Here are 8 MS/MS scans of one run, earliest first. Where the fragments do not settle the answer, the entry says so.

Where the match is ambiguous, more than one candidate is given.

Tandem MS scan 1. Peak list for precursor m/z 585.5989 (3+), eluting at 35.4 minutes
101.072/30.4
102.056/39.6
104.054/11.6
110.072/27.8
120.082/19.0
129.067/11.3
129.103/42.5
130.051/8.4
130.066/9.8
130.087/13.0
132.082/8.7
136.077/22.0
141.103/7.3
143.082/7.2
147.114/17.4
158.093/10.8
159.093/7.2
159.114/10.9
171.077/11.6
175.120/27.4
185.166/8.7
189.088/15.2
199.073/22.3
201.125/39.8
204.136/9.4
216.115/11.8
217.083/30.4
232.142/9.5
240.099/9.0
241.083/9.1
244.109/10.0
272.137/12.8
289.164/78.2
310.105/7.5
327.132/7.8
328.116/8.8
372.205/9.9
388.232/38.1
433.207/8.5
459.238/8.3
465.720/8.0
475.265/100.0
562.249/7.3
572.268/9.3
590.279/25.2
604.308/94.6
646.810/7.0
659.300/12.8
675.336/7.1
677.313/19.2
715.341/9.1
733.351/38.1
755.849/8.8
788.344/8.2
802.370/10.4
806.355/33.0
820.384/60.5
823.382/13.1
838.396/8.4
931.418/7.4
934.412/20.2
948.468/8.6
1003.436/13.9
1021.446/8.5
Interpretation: KGWSMSEQSEESVGGR as its M+1 isotope
Confidence: highly likely, 90%
Molecular formula: C71H112N22O28S
Theoretical neutral mass: 1752.7737 Da
Organism: Homo sapiens
Order not shown by the fragments: K1-W3
Marked peaks: 175.120 (y1+) | 232.142 (y2+) | 289.164 (y3+) | 388.232 (y4+) | 475.265 (y5+) | 604.308 (y6+) | 733.351 (y7+) | 820.384 (y8+) | 372.205 (b3+) | 459.238 (b4+) | 590.279 (b5+) | 677.313 (b6+) | 806.355 (b7+) | 934.412 (b8+) | 1021.446 (b9+) | 158.093 (y1-NH3+) | 272.137 (y3-NH3+) | 715.341 (y7-H2O+) | 802.370 (y8-H2O+) | 931.418 (y9-NH3+) | 465.720 (y9-H2O++) | 572.268 (b5-H2O+) | 659.300 (b6-H2O+) | 788.344 (b7-H2O+) | 1003.436 (b9-H2O+) | 189.088 (SE-CO internal) | 199.073 (SE-H2O internal) | 216.115 (GW-CO internal) | 217.083 (SE internal) | 244.109 (GW internal) | 101.072 (immonium Q) | 102.056 (immonium E) | 104.054 (immonium M) | 159.093 (immonium W)

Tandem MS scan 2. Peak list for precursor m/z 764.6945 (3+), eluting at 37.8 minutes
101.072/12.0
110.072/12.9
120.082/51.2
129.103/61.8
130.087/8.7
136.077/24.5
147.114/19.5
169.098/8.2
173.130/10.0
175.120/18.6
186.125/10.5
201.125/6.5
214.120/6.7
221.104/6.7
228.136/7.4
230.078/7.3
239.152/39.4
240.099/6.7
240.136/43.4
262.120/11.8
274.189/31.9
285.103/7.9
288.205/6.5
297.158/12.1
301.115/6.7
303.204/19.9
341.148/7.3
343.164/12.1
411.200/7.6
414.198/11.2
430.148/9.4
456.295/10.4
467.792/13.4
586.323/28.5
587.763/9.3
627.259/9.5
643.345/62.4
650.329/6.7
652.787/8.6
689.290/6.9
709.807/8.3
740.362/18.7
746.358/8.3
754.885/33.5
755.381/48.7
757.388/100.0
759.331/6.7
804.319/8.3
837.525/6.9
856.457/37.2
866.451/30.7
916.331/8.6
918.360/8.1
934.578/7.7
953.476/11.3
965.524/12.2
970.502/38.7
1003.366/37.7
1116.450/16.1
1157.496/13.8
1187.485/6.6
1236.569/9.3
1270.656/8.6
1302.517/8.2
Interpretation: QKPAQNYDDNFNVNGPGEGVK as its M+1 isotope
Confidence: more likely than not, 65%
Runners-up: QKPAQN[Deamidated]YDDNFNVNGPGEGVK, less likely, 10%; QKPAQNYDDN[Deamidated]FNVNGPGEGVK, less likely, 5%
Marked peaks, assuming the first: 147.114 (y1+) | 303.204 (y3+) | 586.323 (y6+) | 643.345 (y7+) | 757.388 (y8+) | 856.457 (y9+) | 970.502 (y10+) | 587.763 (b10++) | 129.103 (y1-H2O+) | 130.087 (y1-NH3+) | 740.362 (y8-NH3+) | 953.476 (y10-NH3+) | 239.152 (b2-H2O+) | 240.136 (b2-NH3+) | 169.098 (b3-NH3++) | 650.329 (b6-NH3+) | 1157.496 (b10-NH3+) | 652.787 (b11-NH3++) | 709.807 (b12-NH3++) | 101.072 (a1+) | 186.125 (NV-CO internal) | 214.120 (NV internal) | 230.078 (DN internal) | 262.120 (NF internal) | 297.158 (PAQ internal) | 341.148 (GPGE internal) | 343.164 (GEGV internal) | 411.200 (PAQN internal) | 689.290 (PAQNYD internal) | 120.082 (immonium F) | 136.077 (immonium Y)

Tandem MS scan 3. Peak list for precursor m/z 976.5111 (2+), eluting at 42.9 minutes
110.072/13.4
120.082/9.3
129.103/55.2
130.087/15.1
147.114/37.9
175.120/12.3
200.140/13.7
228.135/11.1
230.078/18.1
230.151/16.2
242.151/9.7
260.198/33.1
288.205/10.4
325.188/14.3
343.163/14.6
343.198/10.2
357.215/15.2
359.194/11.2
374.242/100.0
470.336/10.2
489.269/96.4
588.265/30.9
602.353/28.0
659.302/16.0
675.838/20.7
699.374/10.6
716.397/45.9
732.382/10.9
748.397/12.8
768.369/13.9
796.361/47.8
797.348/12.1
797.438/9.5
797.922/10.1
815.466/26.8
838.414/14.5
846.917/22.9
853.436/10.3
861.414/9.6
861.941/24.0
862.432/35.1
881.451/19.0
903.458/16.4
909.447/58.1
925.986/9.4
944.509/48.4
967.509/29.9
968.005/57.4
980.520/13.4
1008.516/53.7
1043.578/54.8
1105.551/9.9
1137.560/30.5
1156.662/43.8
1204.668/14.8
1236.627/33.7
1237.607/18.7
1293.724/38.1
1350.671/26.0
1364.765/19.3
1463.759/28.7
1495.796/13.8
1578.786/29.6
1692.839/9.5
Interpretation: TKENDAHLVEVNLN[Deamidated]NIK
Confidence: almost certain, 99%
Molecular formula: C83H138N24O30
Theoretical neutral mass: 1951.0011 Da
Organism: Homo sapiens
Order not shown by the fragments: N4-D5
Marked peaks: 147.114 (y1+) | 260.198 (y2+) | 374.242 (y3+) | 489.269 (y4+) | 602.353 (y5+) | 716.397 (y6+) | 815.466 (y7+) | 944.509 (y8+) | 1043.578 (y9+) | 1156.662 (y10+) | 1293.724 (y11+) | 1364.765 (y12+) | 861.941 (y15++) | 925.986 (y16++) | 230.151 (b2+) | 359.194 (b3+) | 588.265 (b5+) | 659.302 (b6+) | 796.361 (b7+) | 909.447 (b8+) | 1008.516 (b9+) | 1137.560 (b10+) | 1236.627 (b11+) | 1350.671 (b12+) | 675.838 (b12++) | 1463.759 (b13+) | 732.382 (b13++) | 1578.786 (b14+) | 1692.839 (b15+) | 846.917 (b15++) | 903.458 (b16++) | 129.103 (y1-H2O+) | 130.087 (y1-NH3+) | 357.215 (y3-NH3+) | 699.374 (y6-NH3+) | 768.369 (a7+) | 881.451 (a8+) | 980.520 (a9+) | 967.509 (precursor-H2O++) | 968.005 (precursor-NH3++) | 200.140 (NL-CO internal) | 228.135 (NL internal) | 230.078 (ND internal) | 343.163 (EVN internal) | 110.072 (immonium H)

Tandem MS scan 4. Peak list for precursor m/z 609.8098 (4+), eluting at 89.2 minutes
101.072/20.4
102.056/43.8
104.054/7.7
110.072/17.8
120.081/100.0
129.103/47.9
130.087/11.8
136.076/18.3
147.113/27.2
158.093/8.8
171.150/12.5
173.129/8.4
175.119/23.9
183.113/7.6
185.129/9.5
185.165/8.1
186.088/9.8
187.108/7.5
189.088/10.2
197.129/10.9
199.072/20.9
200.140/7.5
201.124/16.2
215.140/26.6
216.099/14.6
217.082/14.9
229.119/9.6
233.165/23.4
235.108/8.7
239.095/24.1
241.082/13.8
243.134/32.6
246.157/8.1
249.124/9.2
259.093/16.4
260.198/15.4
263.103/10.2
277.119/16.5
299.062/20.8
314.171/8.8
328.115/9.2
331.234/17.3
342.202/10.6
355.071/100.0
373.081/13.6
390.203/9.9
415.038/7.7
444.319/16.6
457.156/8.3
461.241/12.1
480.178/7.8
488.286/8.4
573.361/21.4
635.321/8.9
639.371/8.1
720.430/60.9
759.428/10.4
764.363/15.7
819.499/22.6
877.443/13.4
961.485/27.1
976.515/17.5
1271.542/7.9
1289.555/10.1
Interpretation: ESEEENLNKSEISQVFEIALK
Confidence: highly likely, 90%
Molecular formula: C105H170N26O40
Theoretical neutral mass: 2435.2068 Da
Organism: Homo sapiens
Order not shown by the fragments: E1-S2, E3-E11, I12-Q14
Marked peaks: 147.113 (y1+) | 260.198 (y2+) | 331.234 (y3+) | 444.319 (y4+) | 573.361 (y5+) | 720.430 (y6+) | 819.499 (y7+) | 217.082 (b2+) | 1289.555 (b11+) | 129.103 (y1-H2O+) | 130.087 (y1-NH3+) | 199.072 (b2-H2O+) | 328.115 (b3-H2O+) | 457.156 (b4-H2O+) | 1271.542 (b11-H2O+) | 102.056 (a1+) | 189.088 (a2+) | 314.171 (EIA internal) | 390.203 (FEI internal) | 461.241 (FEIA internal) | 101.072 (immonium Q) | 120.081 (immonium F)

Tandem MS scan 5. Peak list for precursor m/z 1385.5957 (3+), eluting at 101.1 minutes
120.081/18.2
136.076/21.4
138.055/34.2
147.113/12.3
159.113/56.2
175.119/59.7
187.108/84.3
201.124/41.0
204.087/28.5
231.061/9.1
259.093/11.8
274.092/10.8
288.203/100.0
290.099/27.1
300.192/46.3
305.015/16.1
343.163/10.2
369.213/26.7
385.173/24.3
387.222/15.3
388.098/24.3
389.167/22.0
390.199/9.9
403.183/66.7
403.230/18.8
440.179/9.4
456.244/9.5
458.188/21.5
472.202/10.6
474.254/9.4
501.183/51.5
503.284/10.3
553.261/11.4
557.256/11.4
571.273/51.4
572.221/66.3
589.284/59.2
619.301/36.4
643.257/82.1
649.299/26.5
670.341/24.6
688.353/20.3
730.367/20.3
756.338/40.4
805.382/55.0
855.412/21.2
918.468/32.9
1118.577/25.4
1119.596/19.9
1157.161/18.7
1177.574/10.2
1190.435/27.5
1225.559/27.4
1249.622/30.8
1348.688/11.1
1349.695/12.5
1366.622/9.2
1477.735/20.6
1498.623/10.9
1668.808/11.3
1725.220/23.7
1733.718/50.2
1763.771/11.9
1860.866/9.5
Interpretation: SVLSSDVPSGTETEEEDDGMNDMNHEVMSLIWSEDLR as its M+1 isotope
Confidence: about even, 45%
Runners-up: SVLSSDVPSGTETEEEDDGMNDMN[Deamidated]HEVMSLIWSEDLR, less likely, 35%; SVLSSDVPSGTETEEEDDGMN[Deamidated]DMNHEVMSLIWSEDLR, less likely, 10%
Organism: Homo sapiens
Marked peaks, assuming the first: 175.119 (y1+) | 288.203 (y2+) | 403.230 (y3+) | 619.301 (y5+) | 805.382 (y6+) | 918.468 (y7+) | 1118.577 (y9+) | 1249.622 (y10+) | 1348.688 (y11+) | 1477.735 (y12+) | 1733.718 (y30++) | 187.108 (b2+) | 300.192 (b3+) | 387.222 (b4+) | 474.254 (b5+) | 589.284 (b6+) | 688.353 (b7+) | 730.367 (y12-H2O++) | 1725.220 (y30-NH3++) | 369.213 (b4-H2O+) | 456.244 (b5-H2O+) | 571.273 (b6-H2O+) | 670.341 (b7-H2O+) | 159.113 (a2+) | 201.124 (LS internal) | 231.061 (DD internal) | 259.093 (EE internal) | 290.099 (SSD internal) | 343.163 (PSGT internal) | 389.167 (SSDV internal) | 403.183 (LSSD internal) | 472.202 (PSGTE internal) | 1349.695 (y11+ isotope)

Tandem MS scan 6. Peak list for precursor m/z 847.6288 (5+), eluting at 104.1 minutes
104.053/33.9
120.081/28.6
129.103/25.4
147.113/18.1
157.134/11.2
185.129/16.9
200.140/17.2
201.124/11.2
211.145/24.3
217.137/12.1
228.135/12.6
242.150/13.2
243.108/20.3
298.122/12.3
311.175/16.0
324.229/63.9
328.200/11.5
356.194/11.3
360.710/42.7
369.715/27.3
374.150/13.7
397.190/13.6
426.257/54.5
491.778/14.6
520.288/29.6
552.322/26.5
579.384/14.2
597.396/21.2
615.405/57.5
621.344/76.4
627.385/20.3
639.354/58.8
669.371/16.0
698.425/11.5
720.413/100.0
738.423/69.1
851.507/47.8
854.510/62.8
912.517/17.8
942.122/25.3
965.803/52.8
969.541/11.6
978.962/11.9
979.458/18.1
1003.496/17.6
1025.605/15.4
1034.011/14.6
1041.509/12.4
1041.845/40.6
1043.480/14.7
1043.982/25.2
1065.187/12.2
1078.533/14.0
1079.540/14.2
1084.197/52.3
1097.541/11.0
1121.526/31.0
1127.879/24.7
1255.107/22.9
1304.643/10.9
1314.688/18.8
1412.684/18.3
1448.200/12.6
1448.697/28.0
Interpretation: [Acetyl]-LGIPMSVLMGANIASEVADEKFC[Carbamidomethyl]ETTIGC[Carbamidomethyl]KDPAQGQLLK
Confidence: highly likely, 90%
Molecular formula: C182H301N47O60S4
Theoretical neutral mass: 4233.0830 Da
Organism: Homo sapiens
Order not shown by the fragments: L1-L8, S15-E16, A18-I27, G28-K30, P32-L38
Marked peaks: 147.113 (y1+) | 854.510 (y8+) | 969.541 (y9+) | 1314.688 (y12+) | 1255.107 (y22++) | 1304.643 (y23++) | 1412.684 (y25++) | 942.122 (y25+++) | 1448.200 (y26++) | 965.803 (y26+++) | 1003.496 (y27+++) | 1041.509 (y28+++) | 1065.187 (y29+++) | 1084.197 (y30+++) | 1127.879 (y31+++) | 129.103 (y1-H2O+) | 185.129 (a2+) | 243.108 (GAN internal) | 356.194 (GANI internal) | 374.150 (MGAN internal) | 104.053 (immonium M) | 120.081 (immonium F) | 1041.845 (y28+++ isotope) | 1448.697 (y26++ isotope)

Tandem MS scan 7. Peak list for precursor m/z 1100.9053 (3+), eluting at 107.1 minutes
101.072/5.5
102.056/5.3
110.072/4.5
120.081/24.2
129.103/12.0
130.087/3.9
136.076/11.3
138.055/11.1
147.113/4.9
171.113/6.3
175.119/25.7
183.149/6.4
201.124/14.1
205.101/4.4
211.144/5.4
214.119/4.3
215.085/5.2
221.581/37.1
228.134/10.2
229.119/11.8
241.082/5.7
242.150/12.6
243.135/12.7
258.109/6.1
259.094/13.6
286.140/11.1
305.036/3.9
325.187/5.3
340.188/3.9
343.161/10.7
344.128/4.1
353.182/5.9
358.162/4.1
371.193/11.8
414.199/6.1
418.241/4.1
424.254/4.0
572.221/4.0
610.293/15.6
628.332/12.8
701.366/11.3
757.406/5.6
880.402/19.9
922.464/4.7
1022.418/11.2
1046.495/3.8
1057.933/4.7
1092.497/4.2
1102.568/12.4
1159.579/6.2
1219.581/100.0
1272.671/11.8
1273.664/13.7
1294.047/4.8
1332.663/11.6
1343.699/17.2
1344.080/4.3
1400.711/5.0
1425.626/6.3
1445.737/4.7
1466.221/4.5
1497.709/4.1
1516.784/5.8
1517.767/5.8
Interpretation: FLQLYHEDLLAGLGDVALLPLEGPDMTGFR
Confidence: highly likely, 90%
Molecular formula: C152H234N36O44S
Theoretical neutral mass: 3299.6900 Da
Organism: Homo sapiens
Order not shown by the fragments: F1-D8, G14-V16, P20-E22, G23-F29
Marked peaks: 175.119 (y1+) | 880.402 (y8+) | 1219.581 (y11+) | 610.293 (y11++) | 1332.663 (y12+) | 1445.737 (y13+) | 1516.784 (y14+) | 1046.495 (b8+) | 1159.579 (b9+) | 1272.671 (b10+) | 1343.699 (b11+) | 1400.711 (b12+) | 757.406 (b13++) | 171.113 (GL internal) | 183.149 (LP-CO internal) | 201.124 (DL-CO internal) | 211.144 (LP internal) | 228.134 (GLG internal) | 229.119 (DL internal) | 242.150 (LQ internal) | 243.135 (LE internal) | 286.140 (LGD internal) | 340.188 (PLE internal) | 343.161 (GLGD internal) | 344.128 (PDM internal) | 358.162 (EDL internal) | 101.072 (immonium Q) | 102.056 (immonium E) | 110.072 (immonium H) | 120.081 (immonium F) | 136.076 (immonium Y) | 1273.664 (b10+ isotope)

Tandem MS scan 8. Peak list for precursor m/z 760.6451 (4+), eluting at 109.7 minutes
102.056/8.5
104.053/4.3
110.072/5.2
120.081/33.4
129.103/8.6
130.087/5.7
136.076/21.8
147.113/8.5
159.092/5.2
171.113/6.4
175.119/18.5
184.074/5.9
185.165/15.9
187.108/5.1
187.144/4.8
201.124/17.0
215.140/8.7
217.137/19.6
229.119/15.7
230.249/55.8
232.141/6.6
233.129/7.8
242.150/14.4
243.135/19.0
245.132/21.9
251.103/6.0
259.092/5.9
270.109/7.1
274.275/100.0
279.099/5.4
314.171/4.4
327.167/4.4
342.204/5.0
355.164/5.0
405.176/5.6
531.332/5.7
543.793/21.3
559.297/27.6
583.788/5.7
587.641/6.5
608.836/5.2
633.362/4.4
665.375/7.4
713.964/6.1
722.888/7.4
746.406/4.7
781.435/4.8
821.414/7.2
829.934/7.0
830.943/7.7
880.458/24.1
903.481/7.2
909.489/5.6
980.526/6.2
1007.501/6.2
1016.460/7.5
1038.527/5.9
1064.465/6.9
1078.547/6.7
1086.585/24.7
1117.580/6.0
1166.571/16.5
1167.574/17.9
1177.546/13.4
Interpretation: LQVEHTVTEEITDVDLVHAQIHVAEGR as its M+1 isotope
Confidence: highly likely, 85%
Runners-up: LQ[Deamidated]VEHTVTEEITDVDLVHAQIHVAEGR, less likely, 5%
Molecular formula: C131H212N38O45
Theoretical neutral mass: 3037.5469 Da
Organism: Homo sapiens
Order not shown by the fragments: L1-Q2, V3-E10, D13-V14, I21-E25
Marked peaks, assuming the first: 175.119 (y1+) | 232.141 (y2+) | 781.435 (y7+) | 909.489 (y8+) | 980.526 (y9+) | 1117.580 (y10+) | 559.297 (y10++) | 608.836 (y11++) | 665.375 (y12++) | 722.888 (y13++) | 829.934 (y15++) | 880.458 (y16++) | 242.150 (b2+) | 1166.571 (b10+) | 583.788 (b10++) | 821.414 (y15-NH3++) | 102.056 (immonium E) | 110.072 (immonium H) | 1167.574 (b10+ isotope)

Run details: The sample material stems from Homo sapiens. Sample details: material: kidney tissue; method: LC-MS/MS, Q Exactive HF. Protease: trypsin. Spectra were acquired by HCD fragmentation.